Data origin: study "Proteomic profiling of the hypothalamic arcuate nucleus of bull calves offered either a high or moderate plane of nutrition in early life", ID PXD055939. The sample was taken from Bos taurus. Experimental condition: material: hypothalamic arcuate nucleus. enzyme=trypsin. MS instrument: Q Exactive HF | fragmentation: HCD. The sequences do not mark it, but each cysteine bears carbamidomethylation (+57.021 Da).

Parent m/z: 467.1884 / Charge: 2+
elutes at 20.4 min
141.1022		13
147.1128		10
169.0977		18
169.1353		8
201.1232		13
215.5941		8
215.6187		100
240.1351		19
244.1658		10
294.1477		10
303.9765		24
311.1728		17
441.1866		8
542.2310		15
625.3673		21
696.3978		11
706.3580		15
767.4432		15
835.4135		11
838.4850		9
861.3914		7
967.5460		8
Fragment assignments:
147.1128	y1 +K
294.1477	y2 +M[Oxidation]
441.1866	y3 +M[Oxidation]
542.2310	y4 +T
Candidates:
1) EDFTM[Oxidation]M[Oxidation]K (0.90)
Formula: C38H60N8O15S2
Monoisotopic mass: 932.3620 Da
Explained intensity: 12%
Bonds covered: 4 of 6
Organism: Bos taurus
Neutral mass: 932.362 Da
Order not shown by the fragments: E1-F3